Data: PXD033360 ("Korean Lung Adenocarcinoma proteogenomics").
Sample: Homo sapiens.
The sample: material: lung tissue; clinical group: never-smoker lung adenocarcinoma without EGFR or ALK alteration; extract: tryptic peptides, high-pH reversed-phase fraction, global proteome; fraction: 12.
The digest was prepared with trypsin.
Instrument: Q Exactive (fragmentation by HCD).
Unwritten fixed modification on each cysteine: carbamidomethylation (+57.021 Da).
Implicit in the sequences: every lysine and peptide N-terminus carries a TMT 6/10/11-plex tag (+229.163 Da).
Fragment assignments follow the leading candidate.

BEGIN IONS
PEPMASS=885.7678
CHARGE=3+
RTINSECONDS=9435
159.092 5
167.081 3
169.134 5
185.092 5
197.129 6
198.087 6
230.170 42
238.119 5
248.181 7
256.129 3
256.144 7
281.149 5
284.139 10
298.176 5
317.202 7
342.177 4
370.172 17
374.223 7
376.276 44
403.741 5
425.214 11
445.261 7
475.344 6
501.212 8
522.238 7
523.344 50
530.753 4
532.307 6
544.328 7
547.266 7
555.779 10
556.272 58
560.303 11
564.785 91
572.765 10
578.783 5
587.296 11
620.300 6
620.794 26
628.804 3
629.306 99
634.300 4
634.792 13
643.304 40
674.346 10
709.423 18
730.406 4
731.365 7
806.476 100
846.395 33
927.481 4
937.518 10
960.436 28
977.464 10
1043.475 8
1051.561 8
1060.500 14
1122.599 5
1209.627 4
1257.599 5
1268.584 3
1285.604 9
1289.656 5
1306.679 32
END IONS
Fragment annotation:
159.092,imm(W)
230.170,whole tag
238.119,internal PSA-H2O
256.129,internal PSA
317.202,b1
370.172,internal PSAN
374.223,b2
376.276,y1
403.741,y4^2
501.212,internal PSANM
523.344,y2
532.307,a3
560.303,b3
674.346,b4
709.423,y3
731.365,b5
806.476,y4
846.395,b6
937.518,y5
960.436,b7
1043.475,b8-CH4SO
1051.561,y6
1122.599,y7
1209.627,y8
1285.604,b10-CH4SO
1289.656,y9-NH3
1306.679,y9
Possible identities:
1. SGWNGDNM[+15.9949]LEPSANMPWFK (confidence 90%)
PTMs: oxidation on M8; Monoisotopic mass: 2654.2663 Da; Intensity explained: 48%; Cleavages seen: 16 of 18; Precursor neutral mass: 2654.282 Da